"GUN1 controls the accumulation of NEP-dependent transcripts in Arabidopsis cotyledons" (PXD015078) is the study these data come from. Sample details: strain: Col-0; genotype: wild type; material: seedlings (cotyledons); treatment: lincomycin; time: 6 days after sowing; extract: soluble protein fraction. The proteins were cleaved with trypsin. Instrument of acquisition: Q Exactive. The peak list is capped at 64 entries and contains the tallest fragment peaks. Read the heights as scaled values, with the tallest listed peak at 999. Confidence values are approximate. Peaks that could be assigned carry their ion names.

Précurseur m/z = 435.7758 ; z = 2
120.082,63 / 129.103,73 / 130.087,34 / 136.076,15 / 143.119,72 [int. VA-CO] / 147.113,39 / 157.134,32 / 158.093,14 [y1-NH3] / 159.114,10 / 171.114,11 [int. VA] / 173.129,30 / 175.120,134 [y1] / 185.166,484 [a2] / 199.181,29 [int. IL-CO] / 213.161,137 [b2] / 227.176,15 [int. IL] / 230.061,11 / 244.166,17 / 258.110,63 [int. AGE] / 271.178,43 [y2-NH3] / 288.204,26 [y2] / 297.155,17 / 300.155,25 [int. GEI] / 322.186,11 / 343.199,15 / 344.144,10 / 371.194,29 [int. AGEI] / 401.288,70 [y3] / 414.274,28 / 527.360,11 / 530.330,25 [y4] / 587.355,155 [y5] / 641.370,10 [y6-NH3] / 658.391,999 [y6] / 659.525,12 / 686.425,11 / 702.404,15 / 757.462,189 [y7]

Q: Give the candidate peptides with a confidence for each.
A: IVAGEILR
Match confidence: very high

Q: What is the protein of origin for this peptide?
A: GDSL esterase/lipase CPRD49 (CPRD49, Q9SRM5), residues 198 to 205 (other genes whose proteins hold it: 2).

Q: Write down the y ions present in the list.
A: y1, y2, y3, y4, y5, y6 and y7.